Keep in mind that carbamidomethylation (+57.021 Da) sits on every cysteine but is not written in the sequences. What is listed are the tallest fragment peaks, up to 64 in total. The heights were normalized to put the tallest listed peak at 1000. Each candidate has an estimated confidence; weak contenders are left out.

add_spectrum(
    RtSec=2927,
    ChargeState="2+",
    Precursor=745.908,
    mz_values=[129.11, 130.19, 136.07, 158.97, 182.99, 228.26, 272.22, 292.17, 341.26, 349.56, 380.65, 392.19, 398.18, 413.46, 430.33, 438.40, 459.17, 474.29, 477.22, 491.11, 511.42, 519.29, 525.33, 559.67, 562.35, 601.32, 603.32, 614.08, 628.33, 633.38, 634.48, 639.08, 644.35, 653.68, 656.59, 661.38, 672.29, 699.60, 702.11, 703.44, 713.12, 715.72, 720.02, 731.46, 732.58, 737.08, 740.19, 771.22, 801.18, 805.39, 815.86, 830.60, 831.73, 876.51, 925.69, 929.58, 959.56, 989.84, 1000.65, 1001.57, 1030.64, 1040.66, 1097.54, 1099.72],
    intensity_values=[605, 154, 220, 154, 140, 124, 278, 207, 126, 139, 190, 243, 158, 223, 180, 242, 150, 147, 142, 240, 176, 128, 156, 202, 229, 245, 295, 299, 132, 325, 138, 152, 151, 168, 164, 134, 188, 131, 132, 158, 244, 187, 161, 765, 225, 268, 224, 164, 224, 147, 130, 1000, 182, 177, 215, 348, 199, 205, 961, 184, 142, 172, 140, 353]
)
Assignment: [Carbamyl]-GYKVAVVGATGNVGR (0.85)
Modified residues: carbamylation on the N-terminus; Molecular formula: C64H107N21O20; Monoisotopic mass: 1489.8001 Da; Intensity explained: 41%; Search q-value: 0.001; Precursor neutral mass: 1489.801 Da; Order not fixed by the main ion series: G1-K3, G8-A9, T10-R15
What each peak is: 136.07 is Y immonium, 392.19 is b3, 474.29 is b4-NH3, 562.35 is b5, 603.32 is y6, 633.38 is a6, 644.35 is b6-NH3, 661.38 is b6, 731.46 is y8, 732.58 is y8 isotope, 737.08 is precursor-H2O++, 830.60 is y9, 831.73 is y9 isotope, 929.58 is y10, 1000.65 is y11, 1001.57 is y11 isotope, 1099.72 is y12

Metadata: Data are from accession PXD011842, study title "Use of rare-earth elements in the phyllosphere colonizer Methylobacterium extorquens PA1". Taxonomy: Methylorubrum extorquens PA1. Experimental condition: strain: PA1; material: bacterial cells. The digest was prepared with trypsin. Setup: Orbitrap Fusion, HCD. The fragment scans are low resolution (about ±0.5 m/z).